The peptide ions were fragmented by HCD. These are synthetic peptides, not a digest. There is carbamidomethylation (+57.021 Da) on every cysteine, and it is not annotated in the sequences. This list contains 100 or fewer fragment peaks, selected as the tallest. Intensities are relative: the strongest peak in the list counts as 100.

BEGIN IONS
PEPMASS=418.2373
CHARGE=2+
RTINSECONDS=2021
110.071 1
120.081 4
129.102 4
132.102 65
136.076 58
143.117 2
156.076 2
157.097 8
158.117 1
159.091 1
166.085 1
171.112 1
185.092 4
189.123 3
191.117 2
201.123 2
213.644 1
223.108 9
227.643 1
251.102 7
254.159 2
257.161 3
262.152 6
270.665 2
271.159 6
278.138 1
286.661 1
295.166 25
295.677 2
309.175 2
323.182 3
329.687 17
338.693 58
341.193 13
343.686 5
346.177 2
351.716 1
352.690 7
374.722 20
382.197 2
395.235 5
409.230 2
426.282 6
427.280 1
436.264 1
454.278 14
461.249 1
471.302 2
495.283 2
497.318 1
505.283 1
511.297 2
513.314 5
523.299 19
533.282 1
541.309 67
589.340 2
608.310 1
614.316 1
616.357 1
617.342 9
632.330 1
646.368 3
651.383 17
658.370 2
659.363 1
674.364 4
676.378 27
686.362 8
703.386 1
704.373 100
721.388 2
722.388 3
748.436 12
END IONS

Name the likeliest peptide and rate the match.
SPRISYL
Chance of being right: 0.99

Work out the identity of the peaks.
132.102 is y(1), 136.076 is Imm-Y, 157.097 is a(2), 185.092 is b(2), 201.123 is int IS, 223.108 is int SY-CO, 227.643 is b(4) 2+, 251.102 is int SY, 254.159 is int PR, 262.152 is b(5)-H2O 2+, 271.159 is b(5) 2+, 295.166 is y(2), 323.182 is b(3)-H2O, 341.193 is b(3), 343.686 is b(6)-H2O 2+, 352.690 is b(6) 2+, 374.722 is y(6) 2+, 382.197 is y(3), 409.230 is precursor-H2O 2+, 426.282 is a(4), 436.264 is b(4)-H2O, 454.278 is b(4), 495.283 is y(4), 513.314 is a(5), 523.299 is b(5)-H2O, 541.309 is b(5), 617.342 is int PRISY, 651.383 is y(5), 676.378 is a(6), 686.362 is b(6)-H2O, 704.373 is b(6), 748.436 is y(6)

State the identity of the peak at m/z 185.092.
The identity of the m/z 185.092 peak is b(2): the first 2 residues (SP), charge 1+.

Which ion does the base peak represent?
Peak at m/z 704.373, assigned b(6): the first 6 residues (SPRISY), charge 1+.

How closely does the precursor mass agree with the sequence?
Referenced to the computed m/z of 418.2373, the error is +0.1 ppm.

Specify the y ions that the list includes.
y1, y2, y3, y4, y5 and y6.